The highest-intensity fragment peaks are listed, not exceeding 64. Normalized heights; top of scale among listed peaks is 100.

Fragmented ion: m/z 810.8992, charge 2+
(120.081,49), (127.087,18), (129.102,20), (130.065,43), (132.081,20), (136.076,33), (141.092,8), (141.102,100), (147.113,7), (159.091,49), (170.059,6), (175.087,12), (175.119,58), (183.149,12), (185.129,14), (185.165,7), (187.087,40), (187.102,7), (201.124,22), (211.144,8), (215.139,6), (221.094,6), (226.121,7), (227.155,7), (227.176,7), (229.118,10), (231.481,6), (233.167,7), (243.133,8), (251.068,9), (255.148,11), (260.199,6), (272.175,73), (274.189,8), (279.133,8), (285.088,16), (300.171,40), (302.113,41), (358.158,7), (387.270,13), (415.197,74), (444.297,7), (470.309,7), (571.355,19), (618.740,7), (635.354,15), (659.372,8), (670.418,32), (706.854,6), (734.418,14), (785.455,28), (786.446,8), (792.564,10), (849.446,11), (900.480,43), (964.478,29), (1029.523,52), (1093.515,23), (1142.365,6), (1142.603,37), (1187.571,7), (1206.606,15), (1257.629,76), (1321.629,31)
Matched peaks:
159.091,imm W
175.119,y1
272.175,a2
274.189,y2
300.171,b2
358.158,internal-DLE
387.270,y3
415.197,b3
470.309,y4-CH4SO
571.355,y5-CH4SO
635.354,y5
734.418,y6
785.455,y7-CH4SO
849.446,y7
900.480,y8-CH4SO
964.478,y8
1029.523,y9-CH4SO
1093.515,y9
1142.603,y10-CH4SO
1206.606,y10
1257.629,y11-CH4SO
1321.629,y11
Peptide call: LWDLEDDVTM[Oxidation]LVR (confidence 0.99)
PTMs: oxidation on M10
Elemental formula: C71H113N17O24S
Monoisotopic mass: 1619.7865 Da
Error: -1.6 ppm
Intensity explained: 52%
Bonds covered: 10 of 12
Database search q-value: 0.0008
From protein: Eukaryotic translation initiation factor 3 subunit 7 (PTSG_05090, F2UAH9)
Residues: 237-249
Taxon: Salpingoeca rosetta
Measured neutral mass: 1619.784 Da

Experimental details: The protease used was trypsin.